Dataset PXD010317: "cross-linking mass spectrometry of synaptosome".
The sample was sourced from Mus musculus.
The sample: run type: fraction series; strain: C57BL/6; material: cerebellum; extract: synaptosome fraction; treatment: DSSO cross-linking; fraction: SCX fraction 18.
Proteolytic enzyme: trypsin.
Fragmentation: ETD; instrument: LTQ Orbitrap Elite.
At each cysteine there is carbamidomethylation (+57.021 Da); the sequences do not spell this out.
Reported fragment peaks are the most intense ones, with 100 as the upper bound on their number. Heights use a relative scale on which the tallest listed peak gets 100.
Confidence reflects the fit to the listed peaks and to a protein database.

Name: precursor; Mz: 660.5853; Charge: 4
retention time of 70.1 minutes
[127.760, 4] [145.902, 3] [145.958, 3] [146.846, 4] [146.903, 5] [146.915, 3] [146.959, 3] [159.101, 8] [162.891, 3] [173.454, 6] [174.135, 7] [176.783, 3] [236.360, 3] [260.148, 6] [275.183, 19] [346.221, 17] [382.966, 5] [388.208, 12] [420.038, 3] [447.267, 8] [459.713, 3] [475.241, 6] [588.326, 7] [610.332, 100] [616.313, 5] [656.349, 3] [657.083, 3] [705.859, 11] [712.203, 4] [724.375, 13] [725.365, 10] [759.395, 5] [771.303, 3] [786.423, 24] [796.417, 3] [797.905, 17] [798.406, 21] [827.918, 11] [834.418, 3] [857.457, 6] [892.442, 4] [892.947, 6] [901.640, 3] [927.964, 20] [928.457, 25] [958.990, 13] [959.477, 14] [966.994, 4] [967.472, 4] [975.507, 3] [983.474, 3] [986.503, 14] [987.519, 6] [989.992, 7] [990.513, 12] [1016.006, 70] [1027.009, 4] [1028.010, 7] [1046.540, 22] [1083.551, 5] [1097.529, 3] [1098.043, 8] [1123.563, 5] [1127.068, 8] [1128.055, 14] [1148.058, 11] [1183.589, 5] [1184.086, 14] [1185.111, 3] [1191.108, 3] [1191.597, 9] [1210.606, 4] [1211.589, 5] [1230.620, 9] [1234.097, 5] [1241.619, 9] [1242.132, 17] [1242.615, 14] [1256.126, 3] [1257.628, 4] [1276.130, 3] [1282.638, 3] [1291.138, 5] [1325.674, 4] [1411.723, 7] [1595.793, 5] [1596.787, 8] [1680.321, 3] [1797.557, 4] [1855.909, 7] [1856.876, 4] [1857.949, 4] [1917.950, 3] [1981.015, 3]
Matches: {"RTATYNGPPASPSLSHEATPLSQTR": "99%"}
Intensity explained: 63% | Source protein: MAP/microtubule affinity-regulating kinase 3 (Mark3, Q03141) | Position in protein: 573-597 | Precursor neutral mass: 2638.312 Da | Residues the ladder does not order: G7-P9, S11-P12, S13-L14, T19-P20
Fragment matches: {"z(1)+": 159.101, "c(1)+": 174.135, "z(2)+": 260.148, "c(2)+": 275.183, "c(3)+": 346.221, "z(3)+": 388.208, "c(4)+": 447.267, "z(4)+": 475.241, "z(5)+": 588.326, "c(5)+": 610.332, "z(13)++": 705.859, "c(6)+": 724.375, "c(15)++": 759.395, "z(7)+": 786.423, "z(15)++": 797.905, "z(15)++ isotope": 798.406, "c(16)++": 827.918, "z(8)+": 857.457, "c(17)++": 892.442, "c(17)++ isotope": 892.947, "c(18)++": 927.964, "z(19)++": 958.990, "c(9)+": 975.507, "z(9)+": 986.503, "z(20)++": 1016.006, "c(20)++": 1027.009, "c(10)+": 1046.540, "c(21)++": 1083.551, "z(21)++": 1097.529, "z(10)+": 1123.563, "c(22)++": 1127.068, "z(22)++": 1148.058, "z(23)++": 1183.589, "c(23)++": 1191.108, "z(11)+": 1210.606, "c(12)+": 1230.620, "z(24)++": 1234.097, "c(24)++": 1241.619, "z(13)+H+": 1411.723}